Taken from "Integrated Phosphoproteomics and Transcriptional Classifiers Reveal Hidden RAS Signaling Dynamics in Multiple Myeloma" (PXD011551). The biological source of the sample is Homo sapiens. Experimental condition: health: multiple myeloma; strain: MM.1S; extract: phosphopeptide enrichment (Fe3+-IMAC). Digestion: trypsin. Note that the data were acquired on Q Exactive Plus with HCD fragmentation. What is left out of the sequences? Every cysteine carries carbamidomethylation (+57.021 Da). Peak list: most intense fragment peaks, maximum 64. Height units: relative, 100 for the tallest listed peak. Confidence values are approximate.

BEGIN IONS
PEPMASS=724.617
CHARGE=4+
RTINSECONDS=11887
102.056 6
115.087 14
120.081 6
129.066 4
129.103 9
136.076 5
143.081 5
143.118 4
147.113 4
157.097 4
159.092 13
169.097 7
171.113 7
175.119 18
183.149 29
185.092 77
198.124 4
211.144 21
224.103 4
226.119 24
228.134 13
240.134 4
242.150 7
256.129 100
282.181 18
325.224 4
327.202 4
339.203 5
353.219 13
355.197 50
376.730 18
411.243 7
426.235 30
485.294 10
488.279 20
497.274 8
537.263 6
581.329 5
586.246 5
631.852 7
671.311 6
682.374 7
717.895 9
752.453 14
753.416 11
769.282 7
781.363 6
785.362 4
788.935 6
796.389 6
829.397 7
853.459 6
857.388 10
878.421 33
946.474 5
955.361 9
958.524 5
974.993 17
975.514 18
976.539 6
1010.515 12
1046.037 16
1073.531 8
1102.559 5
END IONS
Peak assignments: y1 at 175.119, y4 at 485.294, y7 at 752.453, y7++ at 376.730, y10 at 1073.531, y10++ at 537.263, b2 at 185.092, b3 at 256.129, b4 at 355.197, b5 at 426.235, b6 at 497.274, y8-H3PO4++ at 411.243, y10-H3PO4++ at 488.279, y12-H3PO4++ at 581.329, y13-H3PO4++ at 631.852, y14-H3PO4++ at 682.374, y15-H3PO4++ at 717.895, y16-H3PO4++ at 753.416, y17-H3PO4++ at 788.935, y18-H3PO4++ at 853.459, y21-H3PO4++ at 974.993, y22-H3PO4++ at 1010.515, y23-H3PO4++ at 1046.037, a2 at 157.097, a3 at 228.134, a4 at 327.202, int AA-CO at 115.087, int AG at 129.066, int AA at 143.081, int AV-CO at 143.118, int AP at 169.097, int AV at 171.113, int PL-CO at 183.149, int PL at 211.144, int AAP at 240.134, int AAV at 242.150, int APL at 282.181, int VAAP at 339.203, int AAPL at 353.219, imm. E at 102.056
Top candidate: [Acetyl]-AAAVAAPLAAGGEEAAATTSVPGS[Phospho]PGLPGRR (confidence 0.99)
Modified residues: acetylation on the N-terminus and phosphorylation on S24; Molecular formula: C120H200N37O44P; Explained intensity: 75%; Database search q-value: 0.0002; Source protein: Leucine-rich repeat and calponin homology domain-containing protein 4 (LRCH4, O75427); Residues: 2-32; Measured neutral mass: 2894.439 Da